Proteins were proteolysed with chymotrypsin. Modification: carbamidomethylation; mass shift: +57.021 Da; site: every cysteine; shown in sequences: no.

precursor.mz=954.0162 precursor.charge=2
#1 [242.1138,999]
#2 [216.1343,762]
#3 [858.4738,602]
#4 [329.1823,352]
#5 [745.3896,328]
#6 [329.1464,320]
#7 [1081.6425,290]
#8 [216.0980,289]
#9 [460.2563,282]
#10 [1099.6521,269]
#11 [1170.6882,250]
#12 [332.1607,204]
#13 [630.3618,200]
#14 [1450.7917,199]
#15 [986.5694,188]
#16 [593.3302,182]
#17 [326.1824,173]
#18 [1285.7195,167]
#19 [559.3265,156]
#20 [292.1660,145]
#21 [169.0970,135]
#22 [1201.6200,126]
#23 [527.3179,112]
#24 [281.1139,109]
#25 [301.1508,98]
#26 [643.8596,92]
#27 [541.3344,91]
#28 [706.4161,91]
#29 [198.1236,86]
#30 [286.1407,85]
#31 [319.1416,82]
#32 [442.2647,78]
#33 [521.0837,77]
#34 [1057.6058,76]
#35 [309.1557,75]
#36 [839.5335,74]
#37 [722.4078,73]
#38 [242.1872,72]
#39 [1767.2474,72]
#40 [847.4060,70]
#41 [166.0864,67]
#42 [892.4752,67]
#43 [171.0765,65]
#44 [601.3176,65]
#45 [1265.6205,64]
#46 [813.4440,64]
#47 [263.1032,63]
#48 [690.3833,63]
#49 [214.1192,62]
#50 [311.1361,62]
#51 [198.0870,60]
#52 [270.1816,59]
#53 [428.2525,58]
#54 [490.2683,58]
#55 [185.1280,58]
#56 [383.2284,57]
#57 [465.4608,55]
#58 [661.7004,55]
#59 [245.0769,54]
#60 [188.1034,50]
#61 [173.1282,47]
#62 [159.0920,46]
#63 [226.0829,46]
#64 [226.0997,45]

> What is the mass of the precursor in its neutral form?
With 1.00728 as the proton mass, (m/z − 1.00728) × 2 = 1906.018 Da.

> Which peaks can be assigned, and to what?
y1 at 166.0864; a2 at 214.1192; b2 at 242.1138; y2-H2O at 263.1032; y2 at 281.1139; internal-VAD at 286.1407; a3 at 301.1508; b3-H2O at 311.1361; b3 at 329.1464; internal-PAY at 332.1607; internal-ADIK at 428.2525; internal-KPAY at 460.2563; internal-PAYKV at 559.3265; y5 at 593.3302; b11^2 at 601.3176; internal-PAYKVA at 630.3618; y6 at 706.4161; y8 at 892.4752; b11 at 1201.6200; y13 at 1450.7917

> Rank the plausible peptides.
{"[+42.0106]-AQSKPAYKVADIKLADF": "99%"}

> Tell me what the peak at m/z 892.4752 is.
The ion y8 accounts for m/z 892.4752: the last 8 residues (ADIKLADF), charge 1+.

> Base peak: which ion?
Assignment for m/z 242.1138: b2, i.e. the first 2 residues (AQ), charge 1+.